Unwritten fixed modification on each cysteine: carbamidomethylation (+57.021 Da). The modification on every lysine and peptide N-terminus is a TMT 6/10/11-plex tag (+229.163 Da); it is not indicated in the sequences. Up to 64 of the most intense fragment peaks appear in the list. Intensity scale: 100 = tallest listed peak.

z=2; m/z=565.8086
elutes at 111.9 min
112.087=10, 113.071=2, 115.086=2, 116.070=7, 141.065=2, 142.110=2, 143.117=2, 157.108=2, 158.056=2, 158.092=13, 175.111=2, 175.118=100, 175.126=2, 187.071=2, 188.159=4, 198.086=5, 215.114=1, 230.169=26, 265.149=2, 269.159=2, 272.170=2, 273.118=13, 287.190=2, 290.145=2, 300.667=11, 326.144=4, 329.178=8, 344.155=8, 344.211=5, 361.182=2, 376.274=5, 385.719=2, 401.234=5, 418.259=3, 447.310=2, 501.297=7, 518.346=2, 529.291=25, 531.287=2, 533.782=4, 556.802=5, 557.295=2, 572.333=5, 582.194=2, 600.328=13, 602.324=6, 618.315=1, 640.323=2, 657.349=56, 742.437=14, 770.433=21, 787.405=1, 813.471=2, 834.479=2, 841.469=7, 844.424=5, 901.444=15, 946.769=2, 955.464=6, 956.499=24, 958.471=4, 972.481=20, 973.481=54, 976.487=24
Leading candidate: GGGQAGLADR [99%]
Modified residues: only the fixed ones; Error: -1.4 ppm; Matched intensity: 65%; Bond coverage: 9 of 9; Observed mass: 1129.603 Da; Stretches of unproven order: none
Annotation:
- 175.12: y1
- 290.15: y2
- 361.18: y3
- 531.29: y5
- 602.32: y6
- 787.41: y8
- 844.42: y9
- 287.19: b1
- 344.21: b2
- 401.23: b3
- 529.29: b4
- 600.33: b5
- 657.35: b6
- 770.43: b7
- 841.47: b8
- 956.50: b9
- 157.11: y1-18
- 158.09: y1-17
- 273.12: y2-17
- 344.16: y3-17
- 640.32: b6-17
- 501.30: a4
- 572.33: a5
- 742.44: a7
- 813.47: a8
- 556.80: precursor-18^2+
- 557.30: precursor-17^2+
- 187.07: int. AD
- 112.09: Imm-R-17
- 230.17: whole tag

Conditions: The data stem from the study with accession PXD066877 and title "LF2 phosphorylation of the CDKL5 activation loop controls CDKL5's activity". This sample is of Chlamydomonas reinhardtii origin. Sample details: method: TMT 6-plex, Q Exactive Plus. The protein sample was treated with trypsin for digestion. Note that fragmentation was by HCD.